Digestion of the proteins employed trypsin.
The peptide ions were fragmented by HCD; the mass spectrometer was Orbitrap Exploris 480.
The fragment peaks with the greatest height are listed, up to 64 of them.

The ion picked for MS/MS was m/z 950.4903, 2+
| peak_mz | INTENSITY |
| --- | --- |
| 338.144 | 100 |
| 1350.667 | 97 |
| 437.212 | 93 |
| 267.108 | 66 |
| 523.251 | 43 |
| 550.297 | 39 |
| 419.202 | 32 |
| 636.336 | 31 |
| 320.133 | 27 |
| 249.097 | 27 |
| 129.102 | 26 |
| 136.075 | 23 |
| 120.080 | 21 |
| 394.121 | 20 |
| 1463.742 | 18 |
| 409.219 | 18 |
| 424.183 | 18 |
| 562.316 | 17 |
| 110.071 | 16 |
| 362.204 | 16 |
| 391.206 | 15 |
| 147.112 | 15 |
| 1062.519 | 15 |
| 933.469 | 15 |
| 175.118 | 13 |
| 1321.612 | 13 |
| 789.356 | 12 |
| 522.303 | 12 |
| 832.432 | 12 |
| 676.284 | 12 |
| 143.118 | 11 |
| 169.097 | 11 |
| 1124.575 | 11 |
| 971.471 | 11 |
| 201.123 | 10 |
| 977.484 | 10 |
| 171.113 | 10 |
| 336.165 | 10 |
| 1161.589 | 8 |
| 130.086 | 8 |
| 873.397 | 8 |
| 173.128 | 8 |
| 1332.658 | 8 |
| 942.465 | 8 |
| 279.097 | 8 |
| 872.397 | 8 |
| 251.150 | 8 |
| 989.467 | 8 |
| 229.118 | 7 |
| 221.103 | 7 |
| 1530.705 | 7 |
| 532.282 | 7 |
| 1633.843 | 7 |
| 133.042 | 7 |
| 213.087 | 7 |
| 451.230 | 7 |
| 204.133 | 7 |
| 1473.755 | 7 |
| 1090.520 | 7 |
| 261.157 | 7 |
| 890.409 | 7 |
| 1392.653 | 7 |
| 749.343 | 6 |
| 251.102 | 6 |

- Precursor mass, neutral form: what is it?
  Neutral mass = 2 × (m/z − 1.00728) = 1898.966 Da.

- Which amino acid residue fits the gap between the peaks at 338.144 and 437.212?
  The peaks are 99.068 apart, matching valine (V) with residue mass 99.068.

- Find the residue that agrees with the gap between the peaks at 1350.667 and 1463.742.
  Between the peaks lies a gap of 113.075, matching leucine or isoleucine (L/I), for which the residue mass is 113.084.

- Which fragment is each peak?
  y1	147.112
y2	204.133
y3	261.157
y4	362.204
y6	562.316
y11	1124.575
y13	1350.667
y14	1463.742
y16	1633.843
b2	267.108
b3	338.144
b4	437.212
b5	550.297
y1-H2O	129.102
y1-NH3	130.086
y13-H2O	1332.658
b2-H2O	249.097
b3-H2O	320.133
b4-H2O	419.202
b5-H2O	532.282
b12-NH3	1321.612
a4	409.219
a5	522.303
internal AV-CO	143.118
internal AV	171.113
internal TV-CO	173.128
internal TV	201.123
imm(H)	110.071
imm(F)	120.080

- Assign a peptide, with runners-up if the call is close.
  EHAVIPEFGNMITVTGGK
Match confidence: near certain

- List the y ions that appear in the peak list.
  y1, y2, y3, y4, y6, y11, y13, y14 and y16.

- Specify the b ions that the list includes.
  b2, b3, b4 and b5.

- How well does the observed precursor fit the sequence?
  +5.3 ppm, based on a calculated m/z of 950.4853.